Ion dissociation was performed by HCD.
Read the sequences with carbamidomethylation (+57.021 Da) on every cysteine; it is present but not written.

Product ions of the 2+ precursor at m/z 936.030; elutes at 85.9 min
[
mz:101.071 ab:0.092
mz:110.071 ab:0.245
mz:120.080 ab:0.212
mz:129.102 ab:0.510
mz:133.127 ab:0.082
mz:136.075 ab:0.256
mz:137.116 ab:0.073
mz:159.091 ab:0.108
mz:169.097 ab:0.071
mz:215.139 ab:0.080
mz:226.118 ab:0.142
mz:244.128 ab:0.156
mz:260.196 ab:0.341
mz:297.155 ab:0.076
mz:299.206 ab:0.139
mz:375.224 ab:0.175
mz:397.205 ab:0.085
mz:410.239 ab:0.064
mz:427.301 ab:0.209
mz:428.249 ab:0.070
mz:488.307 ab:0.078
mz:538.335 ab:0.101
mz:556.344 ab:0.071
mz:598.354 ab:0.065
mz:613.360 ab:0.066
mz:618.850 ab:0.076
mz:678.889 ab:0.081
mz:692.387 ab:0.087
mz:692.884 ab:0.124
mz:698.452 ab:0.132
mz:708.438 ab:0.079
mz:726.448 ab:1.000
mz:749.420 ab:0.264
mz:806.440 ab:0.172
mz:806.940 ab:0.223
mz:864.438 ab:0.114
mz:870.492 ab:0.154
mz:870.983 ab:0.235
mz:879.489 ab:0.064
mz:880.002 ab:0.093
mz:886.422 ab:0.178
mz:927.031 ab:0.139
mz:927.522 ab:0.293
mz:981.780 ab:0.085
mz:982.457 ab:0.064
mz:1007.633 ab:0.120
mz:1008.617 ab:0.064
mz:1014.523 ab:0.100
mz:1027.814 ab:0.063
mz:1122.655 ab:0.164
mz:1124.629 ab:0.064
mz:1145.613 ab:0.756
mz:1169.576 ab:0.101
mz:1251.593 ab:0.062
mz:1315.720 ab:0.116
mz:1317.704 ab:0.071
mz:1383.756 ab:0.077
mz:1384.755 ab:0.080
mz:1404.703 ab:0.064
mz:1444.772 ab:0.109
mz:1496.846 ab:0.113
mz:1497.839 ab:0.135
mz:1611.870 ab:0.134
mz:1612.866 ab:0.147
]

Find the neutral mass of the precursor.
1870.045 Da, from (m/z − 1.00728) × 2.

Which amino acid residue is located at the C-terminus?
L/I, leucine or isoleucine.

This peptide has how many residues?
The peptide is 17 residues long.

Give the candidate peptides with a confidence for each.
KGLKEGIPALDNFLDKL (prob. 0.99)

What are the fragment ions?
y2+: 260.196
y3+: 375.224
y4+: 488.307
y6+: 749.420
y7+: 864.438
y10+: 1145.613
y12+: 1315.720
y13+: 1444.772
b3+: 299.206
b4+: 427.301
b5+: 556.344
b6+: 613.360
b7+: 726.448
b10+: 1007.633
b11+: 1122.655
b12++: 618.850
b13+: 1383.756
b13++: 692.387
b14+: 1496.846
b15+: 1611.870
b15++: 806.440
b16++: 870.492
b2-NH3+: 169.097
b5-H2O+: 538.335
b7-H2O+: 708.438
a7+: 698.452
parent-H2O++: 927.031
parent-NH3++: 927.522
int DK: 244.128
int EGIP: 397.205
int GLKE: 428.249
imm. F: 120.080
b13++ isotope: 692.884
b15++ isotope: 806.940
b13+ isotope: 1384.755
b14+ isotope: 1497.839
b15+ isotope: 1612.866

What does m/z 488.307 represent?
m/z 488.307 = y4+; the last 4 residues (LDKL), charge 1+.

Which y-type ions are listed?
y2, y3, y4, y6, y7, y10, y12 and y13.

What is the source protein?
Elongation factor 2 (EEF2, P13639), residues 842 to 858.